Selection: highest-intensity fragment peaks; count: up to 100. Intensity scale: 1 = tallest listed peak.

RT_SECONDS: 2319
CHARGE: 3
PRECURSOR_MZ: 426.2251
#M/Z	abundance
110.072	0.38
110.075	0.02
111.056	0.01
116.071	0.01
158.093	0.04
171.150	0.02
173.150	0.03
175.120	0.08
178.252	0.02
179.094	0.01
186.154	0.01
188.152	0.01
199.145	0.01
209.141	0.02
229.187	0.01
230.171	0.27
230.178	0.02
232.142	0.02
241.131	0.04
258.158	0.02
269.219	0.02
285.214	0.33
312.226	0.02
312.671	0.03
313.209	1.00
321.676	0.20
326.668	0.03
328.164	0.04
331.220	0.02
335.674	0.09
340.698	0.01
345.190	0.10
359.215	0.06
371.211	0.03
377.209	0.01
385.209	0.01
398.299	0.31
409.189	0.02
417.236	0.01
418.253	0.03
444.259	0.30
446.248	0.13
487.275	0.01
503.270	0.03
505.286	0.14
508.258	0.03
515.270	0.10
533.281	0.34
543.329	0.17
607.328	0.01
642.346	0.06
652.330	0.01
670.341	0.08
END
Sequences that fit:
1) [+229.1629]-ESSHVVSM[+15.9949]R - 99%
PTMs: a TMT 6/10/11-plex tag on the N-terminus and oxidation on M8; Calculated mass: 1275.6444 Da; Measured neutral mass: 1275.653 Da; Stretches of unproven order: S7-M8
Fragment annotation: 110.072 = immonium H | 158.093 = y1-NH3 | 175.120 = y1 | 230.171 = whole tag | 258.158 = y2-CH4SO | 326.668 = b4-H2O++ | 331.220 = a1 | 335.674 = b4++ | 345.190 = y3-CH4SO | 359.215 = b1 | 385.209 = b5++ | 409.189 = y3 | 418.253 = a2 | 444.259 = y4-CH4SO | 446.248 = b2 | 505.286 = a3 | 508.258 = y4 | 515.270 = b3-H2O | 533.281 = b3 | 543.329 = y5-CH4SO | 607.328 = y5 | 642.346 = a4 | 652.330 = b4-H2O | 670.341 = b4

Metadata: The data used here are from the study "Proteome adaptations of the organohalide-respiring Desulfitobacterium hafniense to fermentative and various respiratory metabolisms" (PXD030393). Sample: Desulfitobacterium hafniense DCB-2. Cleavage enzyme: trypsin. The instrument in this experiment was Orbitrap Fusion Lumos; ions were fragmented by HCD.